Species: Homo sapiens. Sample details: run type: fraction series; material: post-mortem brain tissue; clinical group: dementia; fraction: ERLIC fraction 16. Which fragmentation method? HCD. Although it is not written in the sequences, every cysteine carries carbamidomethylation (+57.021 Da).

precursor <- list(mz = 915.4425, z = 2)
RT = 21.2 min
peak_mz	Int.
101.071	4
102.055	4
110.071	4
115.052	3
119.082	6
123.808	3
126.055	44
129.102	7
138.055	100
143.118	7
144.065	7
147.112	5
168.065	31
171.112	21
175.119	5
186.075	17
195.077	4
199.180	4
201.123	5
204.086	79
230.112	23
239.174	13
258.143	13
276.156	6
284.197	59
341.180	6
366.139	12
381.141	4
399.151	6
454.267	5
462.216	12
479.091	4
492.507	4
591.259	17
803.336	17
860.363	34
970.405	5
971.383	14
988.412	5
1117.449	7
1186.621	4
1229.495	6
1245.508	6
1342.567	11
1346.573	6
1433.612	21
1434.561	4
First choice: GLIISTQEQGPDEGEEK
P(correct): 99%
Not ruled out: n/a
Theoretical neutral mass: 1828.8691 Da; Error: +0.8 ppm; Backbone bonds with an ion: 13 of 16; Source protein: Amyloid beta precursor protein binding family B member 1 (APBB1, O00213); Location: 136-152; Organism: Homo sapiens; Precursor neutral mass: 1828.870 Da; Order not fixed by the main ion series: G1-L2, P11-D12, G14-E15
Assignments: b3 = 284.20 | y8 = 860.36 | y13 = 1433.61 | b2 = 171.11 | y5 = 591.26 | y7 = 803.34 | y9-NH3 = 971.38 | y2-H2O = 258.14 | y4 = 462.22 | y1-H2O = 129.10 | a2 = 143.12 | y10 = 1117.45 | y2 = 276.16 | y12 = 1346.57 | int. GPDE = 399.15 | y11 = 1245.51 | y1 = 147.11 | y9 = 988.41 | y9-H2O = 970.41 | imm Q = 101.07 | imm E = 102.06